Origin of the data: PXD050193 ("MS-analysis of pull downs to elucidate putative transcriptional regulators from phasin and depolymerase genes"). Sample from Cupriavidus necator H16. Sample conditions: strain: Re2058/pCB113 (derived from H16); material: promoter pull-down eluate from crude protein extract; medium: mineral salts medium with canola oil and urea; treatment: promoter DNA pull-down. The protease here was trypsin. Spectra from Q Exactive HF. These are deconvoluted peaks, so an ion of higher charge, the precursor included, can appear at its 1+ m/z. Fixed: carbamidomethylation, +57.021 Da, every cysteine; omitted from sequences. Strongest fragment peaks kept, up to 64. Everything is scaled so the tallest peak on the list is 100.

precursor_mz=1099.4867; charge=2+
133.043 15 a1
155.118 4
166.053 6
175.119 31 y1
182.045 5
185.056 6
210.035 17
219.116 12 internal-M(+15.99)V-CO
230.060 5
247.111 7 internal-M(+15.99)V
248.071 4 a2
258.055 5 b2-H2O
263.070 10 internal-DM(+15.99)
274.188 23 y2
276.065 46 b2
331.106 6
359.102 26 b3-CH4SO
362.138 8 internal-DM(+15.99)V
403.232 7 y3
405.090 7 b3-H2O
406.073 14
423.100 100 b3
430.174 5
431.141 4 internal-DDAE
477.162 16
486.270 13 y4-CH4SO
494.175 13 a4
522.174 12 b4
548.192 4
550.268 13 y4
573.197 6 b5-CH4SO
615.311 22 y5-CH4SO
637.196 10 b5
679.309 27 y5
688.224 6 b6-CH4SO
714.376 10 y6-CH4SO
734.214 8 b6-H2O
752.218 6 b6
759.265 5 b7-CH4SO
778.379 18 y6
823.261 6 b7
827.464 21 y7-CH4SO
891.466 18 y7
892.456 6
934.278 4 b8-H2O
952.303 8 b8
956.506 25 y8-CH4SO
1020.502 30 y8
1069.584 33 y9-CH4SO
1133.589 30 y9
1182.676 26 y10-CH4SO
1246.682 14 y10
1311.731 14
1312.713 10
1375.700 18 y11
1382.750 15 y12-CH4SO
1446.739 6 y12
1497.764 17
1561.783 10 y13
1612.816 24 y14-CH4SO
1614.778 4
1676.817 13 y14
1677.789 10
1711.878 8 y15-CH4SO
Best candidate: CDM(+15.99)VDDAELLELVEM(+15.99)EVR
Match confidence: almost certain, 99%
Modifications: oxidation on M3 and oxidation on M15 | Theoretical neutral mass: 2196.9589 Da | Precursor error: -0.0 ppm | Intensity explained: 84% | Cleavages seen: 16 of 17